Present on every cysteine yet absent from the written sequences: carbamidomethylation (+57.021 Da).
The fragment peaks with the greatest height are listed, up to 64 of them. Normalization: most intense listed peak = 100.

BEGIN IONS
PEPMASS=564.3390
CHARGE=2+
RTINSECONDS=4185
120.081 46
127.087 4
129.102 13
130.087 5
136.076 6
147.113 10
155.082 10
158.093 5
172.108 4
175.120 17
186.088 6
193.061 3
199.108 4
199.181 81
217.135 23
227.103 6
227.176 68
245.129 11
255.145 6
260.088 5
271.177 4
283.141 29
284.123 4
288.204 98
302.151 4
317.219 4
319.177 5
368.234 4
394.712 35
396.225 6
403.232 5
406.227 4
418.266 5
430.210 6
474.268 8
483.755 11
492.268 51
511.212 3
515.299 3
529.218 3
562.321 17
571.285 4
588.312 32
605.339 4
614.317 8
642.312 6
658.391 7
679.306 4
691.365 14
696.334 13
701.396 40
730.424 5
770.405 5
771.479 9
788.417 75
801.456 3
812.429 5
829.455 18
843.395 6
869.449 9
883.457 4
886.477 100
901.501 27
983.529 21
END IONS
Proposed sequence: IILPEGSTGIK, near certain
Modifications: none; Elemental formula: C51H90N12O16; Calculated mass: 1126.6598 Da; Error: +3.3 ppm; Bond coverage: 7 of 10; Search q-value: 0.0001; Source protein: Dolichyl-diphosphooligosaccharide--protein glycosyltransferase subunit 1 (A0A8R1WP08); Protein's organism: Bombyx mori; Residues the ladder does not order: G6-S7, G9-I10
Explained peaks: 147.113 y(1); 317.219 y(3); 418.266 y(4); 562.321 y(6); 691.365 y(7); 788.417 y(8); 394.712 y(8) 2+; 901.501 y(9); 227.176 b(2); 129.102 y(1)-H2O; 130.087 y(1)-NH3; 770.405 y(8)-H2O; 199.181 a(2); 284.123 internal PEG

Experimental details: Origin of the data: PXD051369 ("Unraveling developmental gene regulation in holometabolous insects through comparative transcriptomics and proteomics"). The sample derives from Bombyx mori. The sample: material: whole animal; time: pupa, day 3 post-pupation; stage: pupa. The enzyme used for digestion was trypsin. Instrument used: Orbitrap Exploris 480. Fragmentation used: HCD.